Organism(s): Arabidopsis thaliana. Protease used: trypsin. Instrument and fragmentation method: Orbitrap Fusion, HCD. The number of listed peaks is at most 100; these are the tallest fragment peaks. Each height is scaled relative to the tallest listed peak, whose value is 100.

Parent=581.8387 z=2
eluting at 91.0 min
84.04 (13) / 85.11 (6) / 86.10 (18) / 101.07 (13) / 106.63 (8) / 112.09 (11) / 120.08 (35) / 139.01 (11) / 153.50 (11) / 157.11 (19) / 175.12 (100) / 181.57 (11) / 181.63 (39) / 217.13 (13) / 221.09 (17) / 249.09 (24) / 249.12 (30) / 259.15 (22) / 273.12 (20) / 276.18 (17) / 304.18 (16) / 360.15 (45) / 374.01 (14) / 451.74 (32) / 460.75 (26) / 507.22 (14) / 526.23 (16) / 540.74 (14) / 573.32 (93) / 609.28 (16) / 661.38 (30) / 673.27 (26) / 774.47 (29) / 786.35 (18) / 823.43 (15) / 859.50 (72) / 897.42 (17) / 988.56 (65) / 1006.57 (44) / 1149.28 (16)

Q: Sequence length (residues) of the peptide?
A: Length: 9 residues.

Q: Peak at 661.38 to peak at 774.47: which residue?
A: Gap: 113.09 | Match: leucine or isoleucine (L/I) | Residue mass: 113.08

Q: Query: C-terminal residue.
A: Arginine (R)

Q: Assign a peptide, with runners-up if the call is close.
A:
1. RFPFLLVDR	99%

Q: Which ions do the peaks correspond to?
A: imm. L/I 86.10; imm. R-NH3 112.09; imm. F 120.08; y_1-H2O+ 157.11; y_1+ 175.12; y_2-NH3+ 273.12; a_2+ 276.18; b_2+ 304.18; precursor-NH3++ 573.32; b_5+ 661.38; b_6+ 774.47; y_7+ 859.50; b_8+ 988.56; y_8+ 1006.57